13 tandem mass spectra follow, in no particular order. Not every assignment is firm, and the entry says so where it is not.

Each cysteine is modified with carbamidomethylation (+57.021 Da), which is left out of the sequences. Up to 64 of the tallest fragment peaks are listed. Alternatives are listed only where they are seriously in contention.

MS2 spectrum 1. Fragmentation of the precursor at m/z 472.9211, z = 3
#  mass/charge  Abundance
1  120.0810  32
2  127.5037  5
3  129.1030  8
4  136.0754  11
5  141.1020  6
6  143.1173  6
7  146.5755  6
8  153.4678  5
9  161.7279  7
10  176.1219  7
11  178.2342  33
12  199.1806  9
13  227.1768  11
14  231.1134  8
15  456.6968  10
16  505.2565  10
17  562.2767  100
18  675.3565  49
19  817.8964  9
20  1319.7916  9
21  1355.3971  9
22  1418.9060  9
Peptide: IIEDTAVLGCLGR (90%)
Mods: only the fixed ones | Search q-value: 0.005
Ions assigned: y4 at 505.2565 | y5 at 562.2767 | y6 at 675.3565 | b2 at 227.1768 | a2 at 199.1806

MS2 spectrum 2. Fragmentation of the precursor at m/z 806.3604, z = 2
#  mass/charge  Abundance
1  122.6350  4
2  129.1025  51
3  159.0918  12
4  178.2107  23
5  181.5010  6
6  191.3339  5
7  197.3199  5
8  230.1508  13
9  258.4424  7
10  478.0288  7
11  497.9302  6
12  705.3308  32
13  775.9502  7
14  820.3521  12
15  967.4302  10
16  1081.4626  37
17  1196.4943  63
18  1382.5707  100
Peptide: TKWDNFDNNASGSR (90%)
Mods: none | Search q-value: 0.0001
Ions assigned: y7 at 705.3308 | y8 at 820.3521 | y9 at 967.4302 | y10 at 1081.4626 | y11 at 1196.4943 | y12 at 1382.5707 | b2 at 230.1508 | immonium W at 159.0918

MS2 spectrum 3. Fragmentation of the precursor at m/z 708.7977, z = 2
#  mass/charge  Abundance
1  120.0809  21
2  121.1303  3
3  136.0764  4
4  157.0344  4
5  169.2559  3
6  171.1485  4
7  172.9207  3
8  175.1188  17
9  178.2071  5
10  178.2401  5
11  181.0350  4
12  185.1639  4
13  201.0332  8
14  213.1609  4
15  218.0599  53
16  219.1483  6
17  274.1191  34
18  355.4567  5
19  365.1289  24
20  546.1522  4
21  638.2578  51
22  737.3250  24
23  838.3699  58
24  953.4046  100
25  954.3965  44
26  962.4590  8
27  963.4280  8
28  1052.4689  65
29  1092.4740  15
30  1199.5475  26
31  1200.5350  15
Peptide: GCFVDTVSCTDR (99%)
Mods: only the fixed ones | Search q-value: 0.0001
Ions assigned: y1 at 175.1188 | y5 at 638.2578 | y6 at 737.3250 | y7 at 838.3699 | y8 at 953.4046 | y9 at 1052.4689 | y10 at 1199.5475 | b2 at 218.0599 | b3 at 365.1289 | immonium F at 120.0809

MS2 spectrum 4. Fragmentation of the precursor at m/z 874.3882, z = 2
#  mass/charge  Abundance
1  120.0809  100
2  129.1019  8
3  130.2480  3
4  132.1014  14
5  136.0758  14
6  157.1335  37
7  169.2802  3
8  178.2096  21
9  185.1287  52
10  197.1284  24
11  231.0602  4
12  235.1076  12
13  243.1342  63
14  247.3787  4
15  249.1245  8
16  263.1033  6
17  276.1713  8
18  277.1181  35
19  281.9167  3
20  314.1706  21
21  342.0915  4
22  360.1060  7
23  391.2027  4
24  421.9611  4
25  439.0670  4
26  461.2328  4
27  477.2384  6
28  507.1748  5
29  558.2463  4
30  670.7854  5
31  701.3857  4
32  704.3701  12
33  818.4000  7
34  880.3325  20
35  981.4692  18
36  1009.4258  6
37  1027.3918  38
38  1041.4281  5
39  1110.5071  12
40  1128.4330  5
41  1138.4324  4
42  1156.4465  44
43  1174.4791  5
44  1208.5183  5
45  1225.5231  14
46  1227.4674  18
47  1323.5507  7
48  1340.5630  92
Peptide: LAEFKDNYEDDFEL (99%)
Mods: none | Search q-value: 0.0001
Ions assigned: y1 at 132.1014 | b2 at 185.1287 | b3 at 314.1706 | b4 at 461.2328 | b6 at 704.3701 | b7 at 818.4000 | b8 at 981.4692 | b9 at 1110.5071 | b10 at 1225.5231 | b11 at 1340.5630 | b11^2+ at 670.7854 | y2-H2O at 243.1342 | y8-NH3 at 1027.3918 | b10-NH3 at 1208.5183 | b11-NH3 at 1323.5507 | a2 at 157.1335 | internal-DD at 231.0602 | internal-DF-CO at 235.1076 | internal-EF-CO at 249.1245 | internal-DF at 263.1033 | internal-FK at 276.1713 | internal-EF at 277.1181 | internal-EDD-H2O at 342.0915 | internal-EDD at 360.1060 | internal-EDDF at 507.1748 | immonium F at 120.0809 | immonium Y at 136.0758

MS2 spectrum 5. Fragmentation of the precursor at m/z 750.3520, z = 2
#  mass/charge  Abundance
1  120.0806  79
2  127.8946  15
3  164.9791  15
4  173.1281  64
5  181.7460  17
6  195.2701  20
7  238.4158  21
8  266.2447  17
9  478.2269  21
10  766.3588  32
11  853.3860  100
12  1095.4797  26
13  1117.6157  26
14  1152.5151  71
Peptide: SLFGNQSSSTSAGEK (90%)
Mods: none | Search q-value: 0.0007
Ions assigned: y8 at 766.3588 | y9 at 853.3860 | y11 at 1095.4797 | y12 at 1152.5151 | a2 at 173.1281 | immonium F at 120.0806

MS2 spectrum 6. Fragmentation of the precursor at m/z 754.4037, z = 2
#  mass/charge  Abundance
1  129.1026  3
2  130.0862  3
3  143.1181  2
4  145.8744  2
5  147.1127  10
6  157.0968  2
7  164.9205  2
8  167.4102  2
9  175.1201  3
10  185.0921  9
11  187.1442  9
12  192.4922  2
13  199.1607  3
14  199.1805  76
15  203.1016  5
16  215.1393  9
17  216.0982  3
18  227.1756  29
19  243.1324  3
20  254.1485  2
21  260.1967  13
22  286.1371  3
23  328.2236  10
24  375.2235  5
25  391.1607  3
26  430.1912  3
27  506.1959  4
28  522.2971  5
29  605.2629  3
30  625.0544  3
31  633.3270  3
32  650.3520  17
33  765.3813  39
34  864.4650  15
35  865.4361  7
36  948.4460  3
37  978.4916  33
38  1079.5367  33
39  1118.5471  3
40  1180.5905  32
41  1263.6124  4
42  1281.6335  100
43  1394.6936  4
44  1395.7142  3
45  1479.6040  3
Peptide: IITTTNVDQFDLK (99%)
Mods: none | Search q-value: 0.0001
Ions assigned: y1 at 147.1127 | y2 at 260.1967 | y3 at 375.2235 | y4 at 522.2971 | y5 at 650.3520 | y6 at 765.3813 | y8 at 978.4916 | y9 at 1079.5367 | y10 at 1180.5905 | y11 at 1281.6335 | b2 at 227.1756 | b3 at 328.2236 | y1-H2O at 129.1026 | y1-NH3 at 130.0862 | y5-NH3 at 633.3270 | y11-H2O at 1263.6124 | a2 at 199.1805 | internal-TT-H2O at 185.0921 | internal-IT-CO at 187.1442 | internal-TT at 203.1016 | internal-IT at 215.1393 | internal-TN at 216.0982 | internal-DQF at 391.1607 | internal-TNVD at 430.1912

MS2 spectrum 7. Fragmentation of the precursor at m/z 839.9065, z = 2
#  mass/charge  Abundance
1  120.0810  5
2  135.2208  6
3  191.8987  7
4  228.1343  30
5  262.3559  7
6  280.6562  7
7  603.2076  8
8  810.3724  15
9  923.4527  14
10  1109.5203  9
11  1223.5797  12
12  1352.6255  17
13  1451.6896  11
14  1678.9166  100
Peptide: INVENWLQDAFSDK (90%)
Mods: none | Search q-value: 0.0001
Ions assigned: y7 at 810.3724 | y8 at 923.4527 | y9 at 1109.5203 | y10 at 1223.5797 | y11 at 1352.6255 | y12 at 1451.6896 | b2 at 228.1343 | immonium F at 120.0810

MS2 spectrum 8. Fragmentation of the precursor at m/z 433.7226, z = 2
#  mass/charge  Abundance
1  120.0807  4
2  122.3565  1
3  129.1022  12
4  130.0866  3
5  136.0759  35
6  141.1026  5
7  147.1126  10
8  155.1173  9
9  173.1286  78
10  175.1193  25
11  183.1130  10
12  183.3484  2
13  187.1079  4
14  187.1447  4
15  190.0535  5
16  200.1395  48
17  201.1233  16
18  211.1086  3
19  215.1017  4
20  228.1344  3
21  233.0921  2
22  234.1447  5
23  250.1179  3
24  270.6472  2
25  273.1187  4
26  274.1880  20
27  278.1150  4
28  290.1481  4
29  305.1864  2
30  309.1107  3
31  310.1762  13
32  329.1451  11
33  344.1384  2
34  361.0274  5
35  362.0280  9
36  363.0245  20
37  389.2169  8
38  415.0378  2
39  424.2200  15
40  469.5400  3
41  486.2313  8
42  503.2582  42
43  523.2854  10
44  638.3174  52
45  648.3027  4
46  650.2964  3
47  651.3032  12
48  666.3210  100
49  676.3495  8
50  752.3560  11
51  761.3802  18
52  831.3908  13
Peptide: SLYNVDR (65%) or SIYNVDR (30%)
Ions assigned, taking the likeliest candidate: y1 at 175.1193 | y2 at 290.1481 | y3 at 389.2169 | y4 at 503.2582 | y5 at 666.3210 | b2 at 201.1233 | y2-NH3 at 273.1187 | y4-NH3 at 486.2313 | b2-H2O at 183.1130 | a2 at 173.1286 | internal-VD-CO at 187.1079 | internal-VD at 215.1017 | internal-YN-CO at 250.1179 | internal-YN at 278.1150 | internal-NVD at 329.1451 | immonium Y at 136.0759

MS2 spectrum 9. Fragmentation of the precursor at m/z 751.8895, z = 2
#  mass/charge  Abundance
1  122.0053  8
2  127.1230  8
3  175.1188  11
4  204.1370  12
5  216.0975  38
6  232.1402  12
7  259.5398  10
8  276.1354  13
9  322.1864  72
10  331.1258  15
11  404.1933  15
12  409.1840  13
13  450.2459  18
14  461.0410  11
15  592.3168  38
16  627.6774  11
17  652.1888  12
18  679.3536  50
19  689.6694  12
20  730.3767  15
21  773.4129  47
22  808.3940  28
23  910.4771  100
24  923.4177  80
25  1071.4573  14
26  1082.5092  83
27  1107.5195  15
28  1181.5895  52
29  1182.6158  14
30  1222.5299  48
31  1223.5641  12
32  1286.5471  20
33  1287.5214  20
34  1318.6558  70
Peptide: AIHVGDHPTTGELR (90%)
Mods: none | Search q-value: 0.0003
Ions assigned: y1 at 175.1188 | y7 at 773.4129 | y8 at 910.4771 | y10 at 1082.5092 | y11 at 1181.5895 | y12 at 1318.6558 | b3 at 322.1864 | b7 at 730.3767 | internal-HVGD at 409.1840

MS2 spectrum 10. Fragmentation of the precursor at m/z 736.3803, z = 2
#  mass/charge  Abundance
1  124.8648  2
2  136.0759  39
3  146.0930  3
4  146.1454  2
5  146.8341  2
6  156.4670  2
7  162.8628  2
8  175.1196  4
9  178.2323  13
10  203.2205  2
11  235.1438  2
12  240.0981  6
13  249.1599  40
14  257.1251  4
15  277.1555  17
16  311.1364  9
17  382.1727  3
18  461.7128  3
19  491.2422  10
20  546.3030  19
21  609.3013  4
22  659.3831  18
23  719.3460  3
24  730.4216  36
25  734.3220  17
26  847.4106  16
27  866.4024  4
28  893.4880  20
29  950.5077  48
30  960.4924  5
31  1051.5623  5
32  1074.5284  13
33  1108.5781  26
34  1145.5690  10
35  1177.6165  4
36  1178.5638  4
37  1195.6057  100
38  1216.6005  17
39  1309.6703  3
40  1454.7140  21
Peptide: YLSGTGYALSAAAAR (99%)
Mods: none | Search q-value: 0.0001
Ions assigned: y1 at 175.1196 | y6 at 546.3030 | y7 at 659.3831 | y8 at 730.4216 | y9 at 893.4880 | y10 at 950.5077 | y11 at 1051.5623 | y12 at 1108.5781 | y13 at 1195.6057 | b2 at 277.1555 | a2 at 249.1599 | immonium Y at 136.0759

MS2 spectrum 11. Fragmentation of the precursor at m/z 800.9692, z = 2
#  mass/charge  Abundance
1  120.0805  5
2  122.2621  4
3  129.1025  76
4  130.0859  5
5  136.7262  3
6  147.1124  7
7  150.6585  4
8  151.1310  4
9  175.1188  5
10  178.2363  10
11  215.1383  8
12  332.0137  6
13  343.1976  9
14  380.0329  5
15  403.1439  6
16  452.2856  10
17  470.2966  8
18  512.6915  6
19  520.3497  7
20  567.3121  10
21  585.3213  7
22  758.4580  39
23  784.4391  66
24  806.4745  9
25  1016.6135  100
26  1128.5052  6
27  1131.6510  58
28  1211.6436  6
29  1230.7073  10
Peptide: ELKVDPITGQFLLK (90%)
Mods: none | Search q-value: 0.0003
Ions assigned: y1 at 147.1124 | y4 at 520.3497 | y7 at 806.4745 | y9 at 1016.6135 | y10 at 1131.6510 | y11 at 1230.7073 | b4 at 470.2966 | b5 at 585.3213 | y1-H2O at 129.1025 | y1-NH3 at 130.0859 | b4-H2O at 452.2856 | b5-H2O at 567.3121 | a2 at 215.1383 | internal-KVD at 343.1976 | immonium F at 120.0805

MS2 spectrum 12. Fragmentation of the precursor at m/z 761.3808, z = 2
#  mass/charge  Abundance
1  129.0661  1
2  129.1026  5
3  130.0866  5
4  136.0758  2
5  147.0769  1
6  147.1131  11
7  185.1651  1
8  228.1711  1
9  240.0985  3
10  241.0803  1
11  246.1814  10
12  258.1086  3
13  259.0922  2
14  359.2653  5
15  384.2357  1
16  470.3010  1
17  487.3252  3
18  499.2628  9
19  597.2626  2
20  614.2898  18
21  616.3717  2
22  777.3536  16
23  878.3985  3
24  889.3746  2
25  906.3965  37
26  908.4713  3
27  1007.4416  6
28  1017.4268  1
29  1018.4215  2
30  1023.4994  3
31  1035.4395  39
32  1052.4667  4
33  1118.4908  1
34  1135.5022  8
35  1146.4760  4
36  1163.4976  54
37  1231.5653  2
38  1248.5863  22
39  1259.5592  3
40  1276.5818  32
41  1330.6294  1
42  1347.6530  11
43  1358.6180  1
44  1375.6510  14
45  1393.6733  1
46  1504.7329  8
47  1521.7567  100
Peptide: RNIDDYEEQLVK (99%)
Mods: none | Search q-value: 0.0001
Ions assigned: y1 at 147.1131 | y2 at 246.1814 | y3 at 359.2653 | y4 at 487.3252 | y5 at 616.3717 | y7 at 908.4713 | y8 at 1023.4994 | b3 at 384.2357 | b4 at 499.2628 | b5 at 614.2898 | b6 at 777.3536 | b7 at 906.3965 | b8 at 1035.4395 | b9 at 1163.4976 | b10 at 1276.5818 | b11 at 1375.6510 | y1-H2O at 129.1026 | y1-NH3 at 130.0866 | y2-H2O at 228.1711 | y4-NH3 at 470.3010 | y11-H2O at 1347.6530 | b5-NH3 at 597.2626 | b7-NH3 at 889.3746 | b8-H2O at 1017.4268 | b8-NH3 at 1018.4215 | b9-NH3 at 1146.4760 | b10-NH3 at 1259.5592 | b11-NH3 at 1358.6180 | a7 at 878.3985 | a8 at 1007.4416 | a9 at 1135.5022 | a10 at 1248.5863 | precursor at 1521.7567 | internal-EQ-H2O at 240.0985 | internal-EE-H2O at 241.0803 | internal-EQ at 258.1086 | internal-EE at 259.0922 | immonium Y at 136.0758

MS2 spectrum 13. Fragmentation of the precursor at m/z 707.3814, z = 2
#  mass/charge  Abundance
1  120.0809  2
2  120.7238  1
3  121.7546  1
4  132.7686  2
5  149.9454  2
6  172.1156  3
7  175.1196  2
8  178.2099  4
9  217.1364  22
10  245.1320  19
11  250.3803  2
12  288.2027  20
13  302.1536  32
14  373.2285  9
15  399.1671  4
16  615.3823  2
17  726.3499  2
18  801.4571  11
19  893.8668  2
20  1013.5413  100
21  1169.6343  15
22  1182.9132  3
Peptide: MLGVPDWIVDLR (99%)
Mods: none | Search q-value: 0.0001
Ions assigned: y1 at 175.1196 | y2 at 288.2027 | y5 at 615.3823 | y6 at 801.4571 | y8 at 1013.5413 | y10 at 1169.6343 | b2 at 245.1320 | b3 at 302.1536 | a2 at 217.1364 | internal-PDW at 399.1671 | internal-PDWIVD at 726.3499

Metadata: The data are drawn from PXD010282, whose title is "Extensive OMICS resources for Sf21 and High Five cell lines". Organisms in this study: Spodoptera frugiperda and Trichoplusia ni. The peptides come from proteins digested with trypsin. Processing: isotope clusters collapsed and converted to charge 1; other peaks left as measured.